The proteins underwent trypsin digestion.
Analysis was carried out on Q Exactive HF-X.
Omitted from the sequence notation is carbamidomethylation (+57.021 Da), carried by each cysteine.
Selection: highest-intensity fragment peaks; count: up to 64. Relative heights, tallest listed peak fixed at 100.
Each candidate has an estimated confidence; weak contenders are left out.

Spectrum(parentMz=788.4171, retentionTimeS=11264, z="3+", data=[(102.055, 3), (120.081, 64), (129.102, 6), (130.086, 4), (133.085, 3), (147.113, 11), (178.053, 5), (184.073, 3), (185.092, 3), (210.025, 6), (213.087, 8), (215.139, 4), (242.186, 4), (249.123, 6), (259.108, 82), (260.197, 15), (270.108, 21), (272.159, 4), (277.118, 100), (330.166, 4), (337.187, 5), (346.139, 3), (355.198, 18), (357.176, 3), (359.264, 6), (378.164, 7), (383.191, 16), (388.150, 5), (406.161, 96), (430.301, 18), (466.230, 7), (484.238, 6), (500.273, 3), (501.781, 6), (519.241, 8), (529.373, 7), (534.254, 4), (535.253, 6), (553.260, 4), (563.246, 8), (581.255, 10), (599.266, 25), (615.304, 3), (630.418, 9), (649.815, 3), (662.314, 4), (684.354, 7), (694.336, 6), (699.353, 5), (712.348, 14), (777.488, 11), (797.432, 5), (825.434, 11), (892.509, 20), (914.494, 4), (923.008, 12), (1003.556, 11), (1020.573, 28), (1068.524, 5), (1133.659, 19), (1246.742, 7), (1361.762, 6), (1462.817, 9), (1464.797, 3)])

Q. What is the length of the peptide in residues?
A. Its length is 21 residues.

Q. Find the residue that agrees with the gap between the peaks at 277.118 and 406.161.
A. The residue matching the gap of 129.043 is glutamate (E), residue mass 129.043.

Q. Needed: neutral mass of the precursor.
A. Neutral mass: 2362.229 Da; formula: (m/z − 1.00728) × 3.

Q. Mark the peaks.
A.
147.113,y1 +K
260.197,y2 +L
359.264,y3 +V
430.301,y4 +A
529.373,y5 +V
630.418,y6 +T
777.488,y7 +F
892.509,y8 +D
1020.573,y9 +Q
1133.659,y10 +L
1246.742,y11 +L
1361.762,y12 +D
1462.817,y13 +T
923.008,y17 2+
277.118,b2 +[Acetyl]-SF
406.161,b3 +E
519.241,b4 +I
129.102,y1-H2O
130.086,y1-NH3
242.186,y2-H2O
1003.556,y9-NH3
501.781,y9-H2O 2+
914.494,y17-NH3 2+
259.108,b2-H2O
388.150,b3-H2O
102.055,a1
249.123,a2
378.164,a3
185.092,int. PD-CO
213.087,int. PD
215.139,int. LT
270.108,int. PDG
272.159,int. GLT
330.166,int. LTD
357.176,int. LQD
383.191,int. IPDG
484.238,int. PDGLT
599.266,int. PDGLTD
120.081,Imm-F

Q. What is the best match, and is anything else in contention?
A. [Acetyl]-SFEIPDGLTDLLQDFTVAVLK (firm, 99%)